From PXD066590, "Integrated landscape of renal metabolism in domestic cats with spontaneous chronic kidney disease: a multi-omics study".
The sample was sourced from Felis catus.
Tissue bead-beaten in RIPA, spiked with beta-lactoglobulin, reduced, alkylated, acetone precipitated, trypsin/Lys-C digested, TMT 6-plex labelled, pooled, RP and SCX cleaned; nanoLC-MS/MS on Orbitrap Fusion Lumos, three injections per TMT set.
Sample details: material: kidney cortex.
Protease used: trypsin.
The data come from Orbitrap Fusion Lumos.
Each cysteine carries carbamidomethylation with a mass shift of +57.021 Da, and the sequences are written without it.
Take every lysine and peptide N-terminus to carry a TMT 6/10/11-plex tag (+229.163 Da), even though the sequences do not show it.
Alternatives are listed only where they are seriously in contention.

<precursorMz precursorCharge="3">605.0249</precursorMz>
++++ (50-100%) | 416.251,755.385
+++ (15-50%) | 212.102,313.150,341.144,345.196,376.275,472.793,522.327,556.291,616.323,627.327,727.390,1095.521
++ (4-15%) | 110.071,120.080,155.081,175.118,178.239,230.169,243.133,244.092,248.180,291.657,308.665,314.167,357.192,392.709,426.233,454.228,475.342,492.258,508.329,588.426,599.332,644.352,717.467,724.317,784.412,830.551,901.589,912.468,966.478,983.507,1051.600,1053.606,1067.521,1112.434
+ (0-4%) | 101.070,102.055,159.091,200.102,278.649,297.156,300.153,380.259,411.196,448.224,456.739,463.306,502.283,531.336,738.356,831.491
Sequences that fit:
#1 ASNNPAQAIEIVK: confident
Chemical formula: C74[13C]8H139N19[15N]2O24 | Calculated mass: 1812.0511 Da | Matched intensity: 20% | Protein match: Small ribosomal subunit protein mS39 (PTCD3, A0ABI7VZY3) | Measured neutral mass: 1812.053 Da
Interpreted peaks:
mz,ion
101.070,Imm-Q
102.055,Imm-E
230.169,whole tag
376.275,y1
475.342,y2
502.283,b3
588.426,y3
616.323,b4
717.467,y4
784.412,b6
830.551,y5
901.589,y6
912.468,b7
966.478,b8-NH3
983.507,b8